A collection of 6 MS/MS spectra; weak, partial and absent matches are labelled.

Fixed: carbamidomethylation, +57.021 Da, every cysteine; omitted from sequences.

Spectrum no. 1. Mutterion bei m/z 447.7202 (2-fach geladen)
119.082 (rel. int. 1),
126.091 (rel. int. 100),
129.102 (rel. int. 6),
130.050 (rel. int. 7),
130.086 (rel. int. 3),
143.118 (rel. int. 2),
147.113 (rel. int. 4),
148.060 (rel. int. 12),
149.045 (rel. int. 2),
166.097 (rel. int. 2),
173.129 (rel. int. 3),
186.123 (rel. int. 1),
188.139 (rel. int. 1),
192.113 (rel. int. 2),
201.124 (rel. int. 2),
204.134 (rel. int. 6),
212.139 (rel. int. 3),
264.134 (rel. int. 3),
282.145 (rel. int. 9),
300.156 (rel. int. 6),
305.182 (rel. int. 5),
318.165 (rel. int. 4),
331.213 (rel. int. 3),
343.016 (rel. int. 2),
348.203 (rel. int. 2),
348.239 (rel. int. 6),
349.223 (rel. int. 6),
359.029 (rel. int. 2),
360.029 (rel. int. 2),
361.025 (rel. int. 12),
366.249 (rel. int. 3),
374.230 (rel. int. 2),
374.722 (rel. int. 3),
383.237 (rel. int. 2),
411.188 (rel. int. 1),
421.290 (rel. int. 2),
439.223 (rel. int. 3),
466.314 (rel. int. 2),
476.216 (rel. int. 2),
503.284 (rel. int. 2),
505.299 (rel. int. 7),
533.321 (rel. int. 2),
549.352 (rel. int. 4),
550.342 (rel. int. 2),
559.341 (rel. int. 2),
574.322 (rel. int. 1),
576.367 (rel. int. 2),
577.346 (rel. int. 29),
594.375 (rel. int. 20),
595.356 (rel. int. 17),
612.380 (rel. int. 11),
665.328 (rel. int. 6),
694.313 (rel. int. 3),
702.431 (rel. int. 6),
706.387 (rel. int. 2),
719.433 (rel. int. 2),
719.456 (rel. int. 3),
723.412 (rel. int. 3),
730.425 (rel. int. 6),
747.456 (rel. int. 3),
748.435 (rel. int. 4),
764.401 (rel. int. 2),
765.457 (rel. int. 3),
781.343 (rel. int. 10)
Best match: EVEKM(+15.99)NK as its M+1 isotope (possible, 40%) or KQM(+15.99)ADTGK (unlikely, 5%)
The evidence is split between these peptides.
Fragment ions (best match): 129.10 y1-18 | 130.09 y1-17 | 147.11 y1 | 201.12 a2 | 665.33 y5 | 764.40 y6

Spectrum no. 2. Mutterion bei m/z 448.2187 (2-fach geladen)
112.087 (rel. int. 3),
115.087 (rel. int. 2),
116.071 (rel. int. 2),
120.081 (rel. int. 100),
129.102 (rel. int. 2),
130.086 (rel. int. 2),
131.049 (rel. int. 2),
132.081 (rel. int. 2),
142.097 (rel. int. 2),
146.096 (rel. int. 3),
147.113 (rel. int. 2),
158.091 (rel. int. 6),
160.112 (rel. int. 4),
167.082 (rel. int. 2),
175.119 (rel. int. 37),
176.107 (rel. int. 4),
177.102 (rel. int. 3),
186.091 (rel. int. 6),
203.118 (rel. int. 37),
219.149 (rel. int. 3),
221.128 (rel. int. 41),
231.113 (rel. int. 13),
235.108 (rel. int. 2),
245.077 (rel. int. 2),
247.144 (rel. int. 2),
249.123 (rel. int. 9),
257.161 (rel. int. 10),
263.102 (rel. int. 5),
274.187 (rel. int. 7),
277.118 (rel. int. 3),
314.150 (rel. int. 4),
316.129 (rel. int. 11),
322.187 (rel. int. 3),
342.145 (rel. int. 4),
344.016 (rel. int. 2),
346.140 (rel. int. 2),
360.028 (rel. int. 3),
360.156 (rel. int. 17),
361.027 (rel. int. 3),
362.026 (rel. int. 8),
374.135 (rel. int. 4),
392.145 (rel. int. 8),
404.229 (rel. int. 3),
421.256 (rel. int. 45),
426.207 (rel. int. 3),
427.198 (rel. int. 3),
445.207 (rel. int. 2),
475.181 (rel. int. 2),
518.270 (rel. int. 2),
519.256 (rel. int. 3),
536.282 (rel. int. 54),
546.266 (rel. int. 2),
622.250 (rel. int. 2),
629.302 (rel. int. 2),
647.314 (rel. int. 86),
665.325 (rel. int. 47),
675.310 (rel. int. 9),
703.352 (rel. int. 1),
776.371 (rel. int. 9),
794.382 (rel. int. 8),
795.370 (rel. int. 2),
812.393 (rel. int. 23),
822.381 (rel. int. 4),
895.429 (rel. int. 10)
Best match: T(-18.01)FEDFVR (possible, 60%) or TFE(-18.01)DFVR (unlikely, 30%)
The fragments leave the site open.
Fragment ions (best match): 112.09 imm(R-17) | 120.08 imm(F) | 158.09 y1-17 | 175.12 y1 | 203.12 a2 | 219.15 int(FV-28) | 231.11 b2 | 235.11 int(DF-28) | 245.08 int(ED) | 247.14 int(FV) | 249.12 int(FE-28) | 257.16 y2-17 | 263.10 int(DF) | 274.19 y2 | 277.12 int(FE) | 342.15 b3-18 | 360.16 b3 | 374.14 int(FED-18) | 392.15 int(FED) | 404.23 y3-17 | 421.26 y3 | 475.18 b4 | 518.27 y4-18 | 519.26 y4-17 | 536.28 y4 | 622.25 b5 | 647.31 y5-18 | 665.33 y5 | 794.38 y6-18 | 795.37 y6-17 | 812.39 y6 | 895.43 p

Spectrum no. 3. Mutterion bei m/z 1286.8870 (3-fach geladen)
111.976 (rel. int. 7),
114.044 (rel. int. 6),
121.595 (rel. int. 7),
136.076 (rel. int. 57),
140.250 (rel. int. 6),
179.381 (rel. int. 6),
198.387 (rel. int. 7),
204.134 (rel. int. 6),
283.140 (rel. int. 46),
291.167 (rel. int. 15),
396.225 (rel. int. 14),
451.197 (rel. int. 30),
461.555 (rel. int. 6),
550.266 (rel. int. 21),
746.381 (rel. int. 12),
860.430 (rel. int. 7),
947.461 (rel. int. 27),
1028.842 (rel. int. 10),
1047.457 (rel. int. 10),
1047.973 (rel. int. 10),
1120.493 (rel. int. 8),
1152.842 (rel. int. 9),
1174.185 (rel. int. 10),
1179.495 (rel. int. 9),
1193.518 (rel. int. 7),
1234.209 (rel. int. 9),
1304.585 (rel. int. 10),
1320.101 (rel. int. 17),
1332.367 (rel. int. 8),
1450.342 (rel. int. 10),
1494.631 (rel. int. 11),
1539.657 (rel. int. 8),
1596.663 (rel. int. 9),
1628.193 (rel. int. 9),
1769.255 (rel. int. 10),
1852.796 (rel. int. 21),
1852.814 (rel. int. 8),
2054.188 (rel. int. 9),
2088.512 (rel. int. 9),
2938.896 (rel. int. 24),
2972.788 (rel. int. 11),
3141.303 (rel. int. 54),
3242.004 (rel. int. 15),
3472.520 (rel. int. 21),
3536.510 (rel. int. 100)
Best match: SAYPGQITSNM(+15.99)FCAGYLEGGKDSCQ(+0.98)GDSGGPVVCSGK (unlikely, 20%) or SAYPGQITSNM(+15.99)FCAGYLEGGKDSCQGDSGGPVVCSGK as its M+1 isotope (unlikely, 10%)
Either deamidation, or the instrument picked a heavier isotope.
Fragment ions (best match): 136.08 imm(Y) | 204.13 y2 | 283.14 int(PGQ) | 291.17 y3 | 396.23 int(PGQI) | 451.20 y4 | 550.27 y5 | 746.38 y7 | 860.43 y9 | 947.46 y10 | 1120.49 y22-18^2+ | 1193.52 y24^2+ | 1596.66 b31-18^2+ | 1628.19 y31^2+ | 1769.26 y34^2+ | 1852.80 y19

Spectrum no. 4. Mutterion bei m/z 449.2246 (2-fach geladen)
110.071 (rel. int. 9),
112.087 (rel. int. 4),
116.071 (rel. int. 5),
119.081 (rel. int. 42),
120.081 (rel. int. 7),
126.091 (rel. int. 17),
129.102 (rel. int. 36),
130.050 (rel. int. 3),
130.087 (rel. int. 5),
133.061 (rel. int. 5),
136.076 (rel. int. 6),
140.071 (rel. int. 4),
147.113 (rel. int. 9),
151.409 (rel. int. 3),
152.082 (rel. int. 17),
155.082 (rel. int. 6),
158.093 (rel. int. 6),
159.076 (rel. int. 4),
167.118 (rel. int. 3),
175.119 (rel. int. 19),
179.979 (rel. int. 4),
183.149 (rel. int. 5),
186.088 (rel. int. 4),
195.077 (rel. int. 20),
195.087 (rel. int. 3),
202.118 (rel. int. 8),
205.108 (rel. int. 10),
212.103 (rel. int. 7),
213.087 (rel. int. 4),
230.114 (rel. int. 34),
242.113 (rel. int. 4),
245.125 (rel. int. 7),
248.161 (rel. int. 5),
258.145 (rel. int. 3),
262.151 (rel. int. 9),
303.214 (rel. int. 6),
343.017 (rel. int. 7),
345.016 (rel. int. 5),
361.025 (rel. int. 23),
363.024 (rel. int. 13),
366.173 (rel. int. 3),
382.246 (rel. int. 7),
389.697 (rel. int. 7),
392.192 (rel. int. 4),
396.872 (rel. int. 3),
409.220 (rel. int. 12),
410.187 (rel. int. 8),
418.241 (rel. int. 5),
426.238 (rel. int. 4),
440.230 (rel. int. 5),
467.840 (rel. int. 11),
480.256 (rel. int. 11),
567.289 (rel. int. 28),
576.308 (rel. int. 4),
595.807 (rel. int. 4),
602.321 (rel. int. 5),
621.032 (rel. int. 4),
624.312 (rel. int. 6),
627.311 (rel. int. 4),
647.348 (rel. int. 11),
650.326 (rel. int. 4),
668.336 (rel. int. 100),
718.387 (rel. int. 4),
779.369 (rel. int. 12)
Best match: TQTSAFSR (confident, 99%)
Fragment ions: 112.09 imm(R-17) | 120.08 imm(F) | 158.09 y1-17 | 159.08 int(SA) | 175.12 y1 | 202.12 a2 | 212.10 b2-18 | 213.09 b2-17 | 230.11 b2 | 245.13 y2-17 | 262.15 y2 | 389.70 y7-18^2+ | 392.19 y3-17 | 409.22 y3 | 480.26 y4 | 567.29 y5 | 650.33 y6-18 | 668.34 y6 | 779.37 y7-17

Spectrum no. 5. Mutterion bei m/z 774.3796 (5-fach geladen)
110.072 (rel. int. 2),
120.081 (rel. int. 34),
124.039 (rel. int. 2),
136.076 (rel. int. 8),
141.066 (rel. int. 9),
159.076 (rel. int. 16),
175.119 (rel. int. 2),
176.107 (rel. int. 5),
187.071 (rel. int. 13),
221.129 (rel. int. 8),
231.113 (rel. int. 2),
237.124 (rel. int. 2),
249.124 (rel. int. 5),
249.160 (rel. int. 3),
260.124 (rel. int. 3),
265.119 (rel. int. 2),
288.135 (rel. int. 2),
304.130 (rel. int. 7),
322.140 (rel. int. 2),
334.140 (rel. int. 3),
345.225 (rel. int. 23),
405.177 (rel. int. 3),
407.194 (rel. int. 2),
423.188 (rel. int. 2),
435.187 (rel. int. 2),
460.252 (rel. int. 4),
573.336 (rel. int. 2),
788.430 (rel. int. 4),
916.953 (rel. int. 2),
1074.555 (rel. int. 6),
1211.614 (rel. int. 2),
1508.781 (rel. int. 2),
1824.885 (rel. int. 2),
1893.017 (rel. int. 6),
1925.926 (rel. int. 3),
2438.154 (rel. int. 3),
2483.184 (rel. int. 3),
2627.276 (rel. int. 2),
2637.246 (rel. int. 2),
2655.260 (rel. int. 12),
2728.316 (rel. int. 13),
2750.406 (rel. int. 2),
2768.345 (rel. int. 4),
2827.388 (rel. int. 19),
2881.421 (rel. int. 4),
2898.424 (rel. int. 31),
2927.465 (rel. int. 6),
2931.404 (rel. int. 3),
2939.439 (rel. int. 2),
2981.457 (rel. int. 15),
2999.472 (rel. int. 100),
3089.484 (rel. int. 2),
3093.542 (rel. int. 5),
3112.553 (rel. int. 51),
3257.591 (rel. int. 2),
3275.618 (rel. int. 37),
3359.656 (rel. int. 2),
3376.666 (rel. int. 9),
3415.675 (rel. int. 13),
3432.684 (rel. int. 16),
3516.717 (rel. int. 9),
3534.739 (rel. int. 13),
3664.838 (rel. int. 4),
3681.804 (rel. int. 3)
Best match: no confident match

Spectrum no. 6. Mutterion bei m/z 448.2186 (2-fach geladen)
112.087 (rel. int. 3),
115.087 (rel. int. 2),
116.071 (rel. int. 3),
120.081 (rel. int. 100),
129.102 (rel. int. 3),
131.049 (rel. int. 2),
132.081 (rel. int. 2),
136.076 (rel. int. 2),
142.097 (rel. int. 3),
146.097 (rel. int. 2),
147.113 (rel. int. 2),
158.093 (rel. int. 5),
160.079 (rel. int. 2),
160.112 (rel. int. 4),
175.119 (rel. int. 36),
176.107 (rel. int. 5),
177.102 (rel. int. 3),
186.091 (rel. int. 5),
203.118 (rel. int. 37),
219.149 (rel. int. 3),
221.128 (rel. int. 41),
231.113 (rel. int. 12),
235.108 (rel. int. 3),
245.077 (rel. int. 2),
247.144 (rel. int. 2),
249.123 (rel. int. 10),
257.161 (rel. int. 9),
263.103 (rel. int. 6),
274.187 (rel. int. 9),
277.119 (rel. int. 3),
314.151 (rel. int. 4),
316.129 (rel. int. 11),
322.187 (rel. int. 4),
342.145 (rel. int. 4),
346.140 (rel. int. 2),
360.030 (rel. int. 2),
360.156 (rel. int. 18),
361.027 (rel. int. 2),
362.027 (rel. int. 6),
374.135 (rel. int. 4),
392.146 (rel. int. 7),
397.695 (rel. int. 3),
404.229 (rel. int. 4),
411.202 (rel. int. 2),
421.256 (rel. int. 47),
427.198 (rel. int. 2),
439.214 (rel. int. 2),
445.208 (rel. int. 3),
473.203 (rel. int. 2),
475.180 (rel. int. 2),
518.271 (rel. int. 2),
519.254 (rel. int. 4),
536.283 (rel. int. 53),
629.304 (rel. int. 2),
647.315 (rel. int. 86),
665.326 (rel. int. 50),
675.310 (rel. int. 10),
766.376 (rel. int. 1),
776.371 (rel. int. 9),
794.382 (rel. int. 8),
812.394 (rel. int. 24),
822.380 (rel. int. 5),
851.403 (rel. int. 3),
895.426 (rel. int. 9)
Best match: TFE(-18.01)DFVR (probable, 85%) or T(-18.01)FEDFVR (unlikely, 5%)
The fragments leave the site open.
Fragment ions (best match): 112.09 imm(R-17) | 120.08 imm(F) | 158.09 y1-17 | 175.12 y1 | 219.15 int(FV-28) | 221.13 a2 | 231.11 b2-18 | 235.11 int(DF-28) | 247.14 int(FV) | 249.12 b2 | 257.16 y2-17 | 263.10 int(DF) | 274.19 y2 | 342.15 b3-18 | 360.16 b3 | 374.14 int(FE(-18.01)D) | 397.70 y6^2+ | 404.23 y3-17 | 421.26 y3 | 439.21 p-18^2+ | 473.20 int(E(-18.01)DFV) | 475.18 b4 | 518.27 y4-18 | 519.25 y4-17 | 536.28 y4 | 629.30 y5-18 | 647.32 y5 | 776.37 y6-18 | 794.38 y6 | 895.43 p

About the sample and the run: Species: Homo sapiens. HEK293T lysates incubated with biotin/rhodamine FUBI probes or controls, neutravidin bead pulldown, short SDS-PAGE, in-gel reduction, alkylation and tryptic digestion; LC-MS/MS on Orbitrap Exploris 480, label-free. The peptides result from digestion with trypsin. The instrument used was Orbitrap Exploris 480. The software merged each recognised isotope cluster into one peak at charge 1.